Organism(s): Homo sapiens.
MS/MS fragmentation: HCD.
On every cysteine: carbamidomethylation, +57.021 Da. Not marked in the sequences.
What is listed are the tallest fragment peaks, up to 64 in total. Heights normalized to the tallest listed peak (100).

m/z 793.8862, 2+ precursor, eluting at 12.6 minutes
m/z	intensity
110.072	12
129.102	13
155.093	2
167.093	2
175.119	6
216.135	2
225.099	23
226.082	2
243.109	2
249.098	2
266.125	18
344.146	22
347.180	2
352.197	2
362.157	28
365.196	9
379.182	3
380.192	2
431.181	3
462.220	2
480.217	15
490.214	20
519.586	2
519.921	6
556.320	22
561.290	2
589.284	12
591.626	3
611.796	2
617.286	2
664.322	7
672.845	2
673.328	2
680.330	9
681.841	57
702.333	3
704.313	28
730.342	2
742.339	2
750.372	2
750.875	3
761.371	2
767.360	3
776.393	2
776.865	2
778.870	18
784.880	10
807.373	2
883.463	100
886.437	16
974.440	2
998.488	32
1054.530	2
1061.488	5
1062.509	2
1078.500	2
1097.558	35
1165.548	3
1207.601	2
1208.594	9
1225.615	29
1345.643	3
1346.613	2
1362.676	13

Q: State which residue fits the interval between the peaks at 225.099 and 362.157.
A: The two peaks differ by 137.058; this matches histidine (H), residue mass 137.059.

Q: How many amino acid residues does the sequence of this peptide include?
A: Peptide length = 15 residues.

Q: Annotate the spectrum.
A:
110.072	imm. H
175.119	y1
225.099	b2
266.125	int. HQ
344.146	b3-H2O
362.157	b3
365.196	int. HQV
462.220	a4
480.217	int. HQVD
490.214	b4
556.320	y6
561.290	a5
589.284	b5
673.328	y13-NH3^2
681.841	y13^2
704.313	b6
750.372	y14^2
750.875	y14^2 M+1
784.880	p-H2O^2
883.463	y9
998.488	y10
1097.558	y11
1207.601	y12-H2O
1208.594	y12-NH3
1225.615	y12
1345.643	y13-NH3
1362.676	y13

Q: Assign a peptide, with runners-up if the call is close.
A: SHHQVDPTEPVGGAR [secure]

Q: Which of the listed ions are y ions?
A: y1, y6, y9, y10, y11, y12, y13 and y14.

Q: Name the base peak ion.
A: At m/z 883.463: y9, corresponding to the last 9 residues (PTEPVGGAR), charge 1+.